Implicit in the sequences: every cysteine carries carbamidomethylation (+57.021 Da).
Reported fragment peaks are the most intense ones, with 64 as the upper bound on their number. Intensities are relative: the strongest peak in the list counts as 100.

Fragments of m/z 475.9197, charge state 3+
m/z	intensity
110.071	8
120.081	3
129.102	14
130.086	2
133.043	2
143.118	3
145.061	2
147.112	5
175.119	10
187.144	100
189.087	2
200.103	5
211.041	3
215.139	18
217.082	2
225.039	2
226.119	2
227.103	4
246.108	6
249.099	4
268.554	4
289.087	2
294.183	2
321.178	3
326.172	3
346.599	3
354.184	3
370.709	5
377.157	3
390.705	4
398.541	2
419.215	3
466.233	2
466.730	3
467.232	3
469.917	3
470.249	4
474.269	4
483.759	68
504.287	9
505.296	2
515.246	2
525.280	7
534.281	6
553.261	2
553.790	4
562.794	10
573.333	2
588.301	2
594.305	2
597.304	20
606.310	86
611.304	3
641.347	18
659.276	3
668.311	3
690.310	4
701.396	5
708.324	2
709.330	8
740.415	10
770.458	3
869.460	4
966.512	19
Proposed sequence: TLSGTPEVHSNKR (confidence 0.99)
PTMs: none | Calculated mass: 1424.7372 Da | Precursor mass error: +0.1 ppm | Matched intensity: 77% | Source protein: Collagen alpha-3(VI) chain (COL6A3, P12111) | Location: 626-638 | Observed mass: 1424.737 Da | Order not fixed by the main ion series: T1-L2, S10-K12
Annotated peaks:
m/z 110.071: immonium H
m/z 145.061: SG internal
m/z 175.119: y1
m/z 187.144: a2
m/z 215.139: b2
m/z 227.103: PE internal
m/z 246.108: SGT internal
m/z 321.178: y5(2+)
m/z 326.172: PEV internal
m/z 370.709: y6(2+)
m/z 469.917: precursor-18(3+)
m/z 470.249: precursor-17(3+)
m/z 483.759: y8(2+)
m/z 504.287: y4
m/z 525.280: y9-18(2+)
m/z 534.281: y9(2+)
m/z 553.261: b11-18(2+)
m/z 553.790: y10-18(2+)
m/z 562.794: y10(2+)
m/z 597.304: y11-18(2+)
m/z 606.310: y11(2+)
m/z 641.347: y5
m/z 740.415: y6
m/z 869.460: y7
m/z 966.512: y8

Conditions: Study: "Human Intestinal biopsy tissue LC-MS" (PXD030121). Sampled organism(s): Homo sapiens. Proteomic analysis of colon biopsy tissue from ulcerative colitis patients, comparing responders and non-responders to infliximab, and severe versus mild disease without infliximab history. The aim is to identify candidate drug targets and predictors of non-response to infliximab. The sample: material: colon biopsy tissue; clinical group: severe ulcerative colitis; treatment: none (no infliximab history). The peptides result from digestion with trypsin. MS instrument: Orbitrap Exploris 480 | fragmentation: HCD.